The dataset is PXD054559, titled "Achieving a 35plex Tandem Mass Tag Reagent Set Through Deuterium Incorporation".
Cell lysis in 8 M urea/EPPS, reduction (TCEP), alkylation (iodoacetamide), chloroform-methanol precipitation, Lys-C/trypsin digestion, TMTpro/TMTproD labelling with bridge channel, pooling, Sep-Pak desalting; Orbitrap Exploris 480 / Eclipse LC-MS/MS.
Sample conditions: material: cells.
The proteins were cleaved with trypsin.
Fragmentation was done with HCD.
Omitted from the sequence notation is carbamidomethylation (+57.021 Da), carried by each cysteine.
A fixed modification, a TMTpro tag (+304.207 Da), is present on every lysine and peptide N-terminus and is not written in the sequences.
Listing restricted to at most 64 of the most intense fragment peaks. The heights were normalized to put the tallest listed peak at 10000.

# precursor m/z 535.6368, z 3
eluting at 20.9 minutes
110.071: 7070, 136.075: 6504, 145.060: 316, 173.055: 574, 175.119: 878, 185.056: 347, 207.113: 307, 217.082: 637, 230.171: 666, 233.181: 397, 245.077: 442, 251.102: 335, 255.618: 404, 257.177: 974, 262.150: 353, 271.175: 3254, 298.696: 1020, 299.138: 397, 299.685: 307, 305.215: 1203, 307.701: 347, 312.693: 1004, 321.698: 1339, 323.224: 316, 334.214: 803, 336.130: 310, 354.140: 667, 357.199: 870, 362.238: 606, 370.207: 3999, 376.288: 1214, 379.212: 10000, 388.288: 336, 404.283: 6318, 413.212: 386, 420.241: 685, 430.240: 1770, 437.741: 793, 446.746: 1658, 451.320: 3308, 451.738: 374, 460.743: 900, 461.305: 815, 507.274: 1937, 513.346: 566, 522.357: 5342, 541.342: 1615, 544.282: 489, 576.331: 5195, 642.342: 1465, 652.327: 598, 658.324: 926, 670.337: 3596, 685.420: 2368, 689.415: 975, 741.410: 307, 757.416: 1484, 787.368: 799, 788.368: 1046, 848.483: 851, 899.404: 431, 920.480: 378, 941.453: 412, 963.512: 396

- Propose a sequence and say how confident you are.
  VHTDYYAK (prob. 99%)

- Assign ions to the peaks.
  imm H 110.071, imm Y 136.075, internal-TD 217.082, b2^2 271.175, cleaved tag 305.215, b3-H2O^2 312.693, b3^2 321.698, internal-HTD-H2O 336.130, internal-HTD 354.140, b4-H2O^2 370.207, a1 376.288, b4^2 379.212, b1 404.283, y1 451.320, b5-H2O^2 451.738, b5^2 460.743, a2 513.346, y2 522.357, b2 541.342, y3 685.420, b4 757.416, y4 848.483, b5 920.480, y5 963.512

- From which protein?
  RNA polymerase II subunit A C-terminal domain phosphatase (CTDP1, Q9Y5B0), residues 600 to 607.

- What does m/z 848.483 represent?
  The ion y4 accounts for m/z 848.483: the last 4 residues (YYAK), charge 1+.

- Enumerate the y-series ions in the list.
  y1, y2, y3, y4 and y5.

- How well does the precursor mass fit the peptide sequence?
  +1.9 ppm, based on a calculated m/z of 535.6358.